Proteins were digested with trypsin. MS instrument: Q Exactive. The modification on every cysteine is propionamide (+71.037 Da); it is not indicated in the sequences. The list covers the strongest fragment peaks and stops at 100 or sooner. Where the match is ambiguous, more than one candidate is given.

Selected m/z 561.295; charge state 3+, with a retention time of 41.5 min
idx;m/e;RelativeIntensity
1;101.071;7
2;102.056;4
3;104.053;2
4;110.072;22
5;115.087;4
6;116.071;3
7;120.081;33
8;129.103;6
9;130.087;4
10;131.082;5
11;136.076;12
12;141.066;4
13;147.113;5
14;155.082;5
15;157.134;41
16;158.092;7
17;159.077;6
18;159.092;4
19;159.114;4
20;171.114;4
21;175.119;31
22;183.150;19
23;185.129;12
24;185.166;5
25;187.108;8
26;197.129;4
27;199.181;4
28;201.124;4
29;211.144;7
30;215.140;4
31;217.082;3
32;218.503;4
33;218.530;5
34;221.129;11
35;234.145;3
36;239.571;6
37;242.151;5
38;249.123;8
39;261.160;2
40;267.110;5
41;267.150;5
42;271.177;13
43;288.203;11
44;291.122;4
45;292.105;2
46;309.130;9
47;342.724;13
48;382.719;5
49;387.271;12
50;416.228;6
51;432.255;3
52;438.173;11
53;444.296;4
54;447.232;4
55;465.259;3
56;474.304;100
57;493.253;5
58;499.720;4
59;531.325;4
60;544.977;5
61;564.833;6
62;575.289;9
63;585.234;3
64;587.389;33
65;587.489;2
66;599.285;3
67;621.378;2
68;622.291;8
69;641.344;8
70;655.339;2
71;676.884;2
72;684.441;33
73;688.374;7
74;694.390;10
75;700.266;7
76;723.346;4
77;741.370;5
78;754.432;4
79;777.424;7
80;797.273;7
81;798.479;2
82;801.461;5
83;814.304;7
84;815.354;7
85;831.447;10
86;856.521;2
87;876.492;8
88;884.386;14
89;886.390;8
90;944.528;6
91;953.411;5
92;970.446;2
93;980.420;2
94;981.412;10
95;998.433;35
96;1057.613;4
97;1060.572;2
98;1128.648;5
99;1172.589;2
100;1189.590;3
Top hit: AIGNHEFDNPLSVLR, probability 99%
Elemental formula: C74H116N22O23; Cleavages seen: 11 of 14; Neutral mass: 1680.863 Da; Specificity: one end was not made by the enzyme; Residues whose order the peaks leave open: A1-I2, N4-H5, F7-D8
Explained peaks: 102.056 [Imm-E], 110.072 [Imm-H], 120.081 [Imm-F], 157.134 [a2], 158.092 [y1-NH3], 159.114 [internal SV-CO], 171.114 [internal IG], 175.119 [y1], 183.150 [internal PL-CO], 185.129 [b2], 187.108 [internal SV], 201.124 [internal LS], 211.144 [internal PL], 242.151 [b3], 267.110 [internal HE], 271.177 [y2-NH3], 288.203 [y2], 309.130 [internal GNH], 342.724 [y6^2], 387.271 [y3], 438.173 [internal GNHE], 465.259 [a5], 474.304 [y4], 493.253 [b5], 499.720 [b9^2], 587.389 [y5], 622.291 [b6], 655.339 [y11-NH3^2], 684.441 [y6], 798.479 [y7], 884.386 [b8], 980.420 [b9-H2O], 981.412 [b9-NH3], 998.433 [b9], 1060.572 [y9], 1172.589 [y10-NH3]